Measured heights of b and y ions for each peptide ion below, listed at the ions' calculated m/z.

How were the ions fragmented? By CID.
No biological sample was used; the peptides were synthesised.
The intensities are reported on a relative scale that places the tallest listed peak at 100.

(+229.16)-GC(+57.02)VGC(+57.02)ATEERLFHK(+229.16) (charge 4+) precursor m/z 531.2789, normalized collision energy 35
(257.17,11) "y2^2+"
(287.19,1) "b1"
(310.53,20) "y5^3+"
(330.71,3) "y3^2+"
(353.55,5) "y6^3+"
(376.28,18) "y1"
(387.25,1) "y4^2+"
(396.56,1) "y7^3+"
(430.25,24) "y8^3+"
(447.22,22) "b2"
(453.92,25) "y9^3+"
(465.30,9) "y5^2+"
(507.27,21) "y10^3+"
(513.33,18) "y2"
(526.27,4) "y11^3+"
(546.29,19) "b3"
(559.30,1) "y12^3+"
(582.95,13) "b13^3+"
(594.34,42) "y7^2+"
(603.31,28) "b4"
(644.86,100) "y8^2+"
(660.40,3) "y3"
(675.31,5) "b10^2+"
(680.38,80) "y9^2+"
(731.85,13) "b11^2+"
(760.40,24) "y10^2+"
(763.34,10) "b5"
(788.91,12) "y11^2+"
(805.39,17) "b12^2+"
(834.38,6) "b6"

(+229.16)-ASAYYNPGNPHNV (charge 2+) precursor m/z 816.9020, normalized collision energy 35
(301.21,3) "b1"
(369.19,5) "y3"
(388.24,2) "b2"
(459.28,4) "b3"
(466.24,25) "y4"
(580.28,2) "y5"
(622.34,9) "b4"
(623.29,2) "y11^2+"
(637.31,2) "y6"
(701.34,33) "b11^2+"
(734.36,38) "y7"
(758.36,82) "b12^2+"
(785.40,19) "b5"
(848.40,5) "y8"
(899.45,73) "b6"
(996.50,2) "b7"
(1011.46,3) "y9"
(1053.52,10) "b8"
(1167.56,100) "b9"
(1174.53,2) "y10"
(1245.56,1) "y11"
(1264.62,1) "b10"
(1332.60,1) "y12"

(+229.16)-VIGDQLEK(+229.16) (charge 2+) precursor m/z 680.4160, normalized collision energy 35
(329.24,41) "b1"
(376.28,28) "y1"
(442.32,21) "b2"
(499.34,8) "b3"
(505.32,18) "y2"
(516.30,3) "y7^2+"
(614.37,100) "b4"
(618.40,14) "y3"
(742.43,13) "b5"
(746.46,69) "y4"
(855.51,11) "b6"
(861.49,9) "y5"
(918.51,48) "y6"
(984.56,23) "b7"
(1031.59,58) "y7"

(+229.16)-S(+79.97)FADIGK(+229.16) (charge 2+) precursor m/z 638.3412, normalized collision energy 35
(331.21,2) "y4^2+"
(376.28,36) "y1"
(397.17,18) "b1"
(433.30,30) "y2"
(544.24,100) "b2"
(546.38,93) "y3"
(615.27,20) "b3"
(661.41,16) "y4"
(730.30,42) "b4"
(732.45,18) "y5"
(843.39,18) "b5"
(879.51,29) "y6"
(900.41,9) "b6"

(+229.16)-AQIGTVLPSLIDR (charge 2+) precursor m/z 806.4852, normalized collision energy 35
(290.15,1) "y2"
(301.21,22) "b1"
(403.23,2) "y3"
(429.27,58) "b2"
(456.78,4) "y8^2+"
(516.31,3) "y4"
(542.35,32) "b3"
(599.37,16) "b4"
(603.35,5) "y5"
(656.39,4) "y12^2+"
(700.40,76) "y6"
(799.49,15) "b6"
(813.48,19) "y7"
(912.57,100) "b7"
(1009.62,2) "b8"
(1013.60,15) "y9"
(1070.62,83) "y10"
(1096.66,6) "b9"
(1183.70,35) "y11"
(1209.74,7) "b10"
(1311.76,25) "y12"
(1322.82,5) "b11"
(1437.85,46) "b12"

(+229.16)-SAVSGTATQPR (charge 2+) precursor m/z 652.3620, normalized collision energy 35
(272.17,15) "y2"
(317.20,30) "b1"
(365.70,4) "y7^2+"
(388.24,57) "b2"
(400.23,6) "y3"
(458.75,8) "y9^2+"
(487.31,67) "b3"
(501.28,11) "y4"
(572.32,13) "y5"
(574.34,32) "b4"
(631.36,18) "b5"
(673.36,7) "y6"
(730.38,32) "y7"
(732.41,21) "b6"
(803.45,27) "b7"
(817.42,100) "y8"
(904.49,28) "b8"
(916.48,40) "y9"
(987.52,40) "y10"
(1032.55,53) "b9"
(1129.61,9) "b10"

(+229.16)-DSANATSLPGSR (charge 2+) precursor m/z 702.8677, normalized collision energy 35
(262.15,1) "y2"
(308.67,2) "y6^2+"
(319.17,3) "y3"
(345.20,64) "b1"
(359.20,2) "y7^2+"
(416.23,84) "y4"
(432.23,24) "b2"
(487.26,1) "y10^2+"
(503.27,23) "b3"
(529.31,20) "y5"
(530.77,5) "y11^2+"
(616.34,55) "y6"
(617.31,67) "b4"
(688.35,55) "b5"
(717.39,30) "y7"
(788.43,32) "y8"
(789.39,47) "b6"
(876.43,69) "b7"
(902.47,36) "y9"
(973.51,34) "y10"
(989.51,100) "b8"
(1060.54,91) "y11"
(1086.56,2) "b9"
(1143.58,7) "b10"
(1230.62,26) "b11"

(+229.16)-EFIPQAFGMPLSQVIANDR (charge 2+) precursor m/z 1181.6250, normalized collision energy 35
(359.21,10) "b1"
(475.23,3) "y4"
(506.28,46) "b2"
(588.31,4) "y5"
(619.37,64) "b3"
(687.38,3) "y6"
(716.42,1) "b4"
(815.44,3) "y7"
(823.92,1) "y15^2+"
(844.48,8) "b5"
(872.45,4) "y16^2+"
(902.47,6) "y8"
(915.51,11) "b6"
(1015.55,1) "y9"
(1062.58,12) "b7"
(1112.61,36) "y10"
(1119.60,7) "b8"
(1243.65,6) "y11"
(1250.64,18) "b9"
(1300.67,23) "y12"
(1447.74,16) "y13"
(1460.78,3) "b11"
(1518.77,9) "y14"
(1547.81,1) "b12"
(1646.83,2) "y15"
(1675.87,2) "b13"
(1743.88,100) "y16"
(1774.94,2) "b14"
(1856.97,5) "y17"
(1888.02,2) "b15"

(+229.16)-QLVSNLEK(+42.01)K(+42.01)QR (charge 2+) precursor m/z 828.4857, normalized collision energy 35
(303.18,6) "y2"
(358.23,93) "b1"
(386.72,2) "y5^2+"
(471.31,100) "b2"
(473.28,20) "y3"
(543.80,8) "y8^2+"
(570.38,61) "b3"
(593.33,21) "y9^2+"
(643.39,56) "y4"
(649.88,2) "y10^2+"
(657.41,20) "b4"
(677.40,6) "b9^2+"
(741.43,6) "b10^2+"
(771.46,24) "b5"
(772.43,47) "y5"
(884.54,24) "b6"
(885.52,32) "y6"
(999.56,23) "y7"
(1013.58,29) "b7"
(1086.59,49) "y8"
(1183.69,9) "b8"
(1185.66,25) "y9"
(1298.74,15) "y10"
(1353.79,2) "b9"
(1481.85,5) "b10"

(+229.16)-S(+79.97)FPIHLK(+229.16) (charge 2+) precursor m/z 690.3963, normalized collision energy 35
(376.28,1) "y1"
(446.22,1) "b5^2+"
(641.29,100) "b3"
(836.56,2) "y5"
(983.62,1) "y6"

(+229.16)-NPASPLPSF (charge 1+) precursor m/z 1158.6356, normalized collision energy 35
(344.21,11) "b1"
(350.17,5) "y3"
(441.27,6) "b2"
(512.30,23) "b3"
(560.31,8) "y5"
(599.34,64) "b4"
(647.34,4) "y6"
(696.39,5) "b5"
(809.47,100) "b6"
(815.43,37) "y8"
(906.52,2) "b7"
(993.56,17) "b8"